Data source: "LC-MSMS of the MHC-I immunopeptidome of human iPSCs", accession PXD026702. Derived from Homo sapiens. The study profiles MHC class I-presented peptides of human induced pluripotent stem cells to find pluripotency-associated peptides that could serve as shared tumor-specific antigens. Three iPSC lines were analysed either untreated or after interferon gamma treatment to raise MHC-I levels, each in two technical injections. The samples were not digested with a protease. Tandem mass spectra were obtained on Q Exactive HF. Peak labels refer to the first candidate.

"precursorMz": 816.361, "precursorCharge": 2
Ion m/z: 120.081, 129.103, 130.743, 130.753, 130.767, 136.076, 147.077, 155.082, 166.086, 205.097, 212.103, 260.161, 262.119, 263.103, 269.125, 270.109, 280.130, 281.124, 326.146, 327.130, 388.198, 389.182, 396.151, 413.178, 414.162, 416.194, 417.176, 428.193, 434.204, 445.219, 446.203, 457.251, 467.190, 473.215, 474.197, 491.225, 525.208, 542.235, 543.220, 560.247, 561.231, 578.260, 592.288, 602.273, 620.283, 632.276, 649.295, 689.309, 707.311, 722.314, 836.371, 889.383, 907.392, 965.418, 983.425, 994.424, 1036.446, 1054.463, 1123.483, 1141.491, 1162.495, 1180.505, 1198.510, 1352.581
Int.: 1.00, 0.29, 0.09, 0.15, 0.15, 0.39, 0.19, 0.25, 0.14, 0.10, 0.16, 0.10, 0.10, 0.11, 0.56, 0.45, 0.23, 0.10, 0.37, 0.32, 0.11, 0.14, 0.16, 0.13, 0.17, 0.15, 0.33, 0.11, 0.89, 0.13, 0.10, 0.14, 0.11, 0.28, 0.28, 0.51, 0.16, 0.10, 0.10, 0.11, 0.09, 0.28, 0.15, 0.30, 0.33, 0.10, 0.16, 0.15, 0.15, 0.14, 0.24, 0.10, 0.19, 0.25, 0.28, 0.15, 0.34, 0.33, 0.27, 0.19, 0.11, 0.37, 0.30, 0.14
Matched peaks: F immonium at 120.081; int GP at 155.082; y1 at 166.086; b2 at 205.097; int GGP at 212.103; b3 at 262.119; y2-NH3 at 263.103; int PGN at 269.125; y2 at 280.130; int GPGN at 326.146; a5 at 388.198; b5 at 416.194; y4-NH3 at 417.176; y4 at 434.204; a6 at 445.219; int PGGFS at 446.203; b6 at 473.215; y5-NH3 at 474.197; y5 at 491.225; y6-H2O at 560.247; y6-NH3 at 561.231; y6 at 578.260; a7 at 592.288; b7-H2O at 602.273; b7 at 620.283; y7 at 649.295; b8-H2O at 689.309; b8 at 707.311; b9-H2O at 836.371; y9-H2O at 907.392; b10-H2O at 965.418; b10 at 983.425; y10-H2O at 994.424; b11-H2O at 1036.446; b11 at 1054.463; b12-H2O at 1123.483; b12 at 1141.491; b13-H2O at 1180.505; b13 at 1198.510; b15 at 1352.581
Ranked matches:
* FGGPGGFSFEASGPGNF	confident, 98%
Calculated monoisotopic mass: 1630.7052 Da; Share of listed intensity explained: 73%; Backbone bonds with an ion: 12 of 16; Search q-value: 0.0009; Protein match: DnaJ homolog subfamily C member 7 (DNAJC7, Q99615); Position in protein: 473-489; Protein's organism: Homo sapiens; Measured neutral mass: 1630.707 Da; Order taken from the database: F1-G2, P4-G5, F9-E10, P14-G15